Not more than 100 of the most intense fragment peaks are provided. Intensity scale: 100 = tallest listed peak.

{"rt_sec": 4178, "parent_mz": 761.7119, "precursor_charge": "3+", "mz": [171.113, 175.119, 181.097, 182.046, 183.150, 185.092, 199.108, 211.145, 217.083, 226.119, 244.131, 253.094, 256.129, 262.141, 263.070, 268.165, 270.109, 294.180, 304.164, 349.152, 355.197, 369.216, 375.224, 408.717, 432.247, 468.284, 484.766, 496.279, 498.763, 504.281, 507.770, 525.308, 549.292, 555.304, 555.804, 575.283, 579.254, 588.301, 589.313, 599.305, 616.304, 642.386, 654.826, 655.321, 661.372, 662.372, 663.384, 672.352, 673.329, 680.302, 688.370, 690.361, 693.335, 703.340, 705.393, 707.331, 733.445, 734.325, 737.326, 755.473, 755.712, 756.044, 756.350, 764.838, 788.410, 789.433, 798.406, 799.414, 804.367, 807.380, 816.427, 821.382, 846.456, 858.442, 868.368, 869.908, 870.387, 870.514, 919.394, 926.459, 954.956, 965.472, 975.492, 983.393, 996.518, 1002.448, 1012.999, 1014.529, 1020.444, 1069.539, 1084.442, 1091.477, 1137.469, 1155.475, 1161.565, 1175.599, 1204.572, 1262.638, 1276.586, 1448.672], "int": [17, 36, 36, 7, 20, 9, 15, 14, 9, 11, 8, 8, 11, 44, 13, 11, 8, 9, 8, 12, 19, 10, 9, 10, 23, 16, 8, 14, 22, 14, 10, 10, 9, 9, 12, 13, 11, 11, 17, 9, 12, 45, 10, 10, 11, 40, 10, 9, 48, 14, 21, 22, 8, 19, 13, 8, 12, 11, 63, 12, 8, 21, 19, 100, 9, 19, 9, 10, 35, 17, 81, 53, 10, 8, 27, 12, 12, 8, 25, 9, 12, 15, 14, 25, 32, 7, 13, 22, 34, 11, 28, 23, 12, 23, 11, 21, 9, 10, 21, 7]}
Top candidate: RDVAFTVGEGEDHDIPIGIDK 0.99
Modifications: none | Calculated monoisotopic mass: 2282.1179 Da | Intensity explained: 32% | Cleavages seen: 14 of 20 | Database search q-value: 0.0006 | Taxon: Homo sapiens
Ion assignments: 262.141 (y2) | 375.224 (y3) | 432.247 (y4) | 642.386 (y6) | 755.473 (y7) | 504.281 (y9 2+) | 654.826 (y12 2+) | 589.313 (b5) | 690.361 (b6) | 789.433 (b7) | 846.456 (b8) | 975.492 (b9) | 1161.565 (b11) | 1276.586 (b12) | 707.331 (b13 2+) | 764.838 (b14 2+) | 821.382 (b15 2+) | 869.908 (b16 2+) | 926.459 (b17 2+) | 954.956 (b18 2+) | 244.131 (y2-H2O) | 672.352 (b6-H2O) | 673.329 (b6-NH3) | 755.712 (p-H2O 3+) | 756.044 (p-NH3 3+) | 268.165 (int. PIG) | 496.279 (int. PIGID)

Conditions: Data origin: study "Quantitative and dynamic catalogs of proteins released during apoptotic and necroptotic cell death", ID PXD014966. organism=Homo sapiens. Sample conditions: time: 7 h; method: label-free. Proteolysis was carried out with trypsin. MS2 fragmentation method: HCD.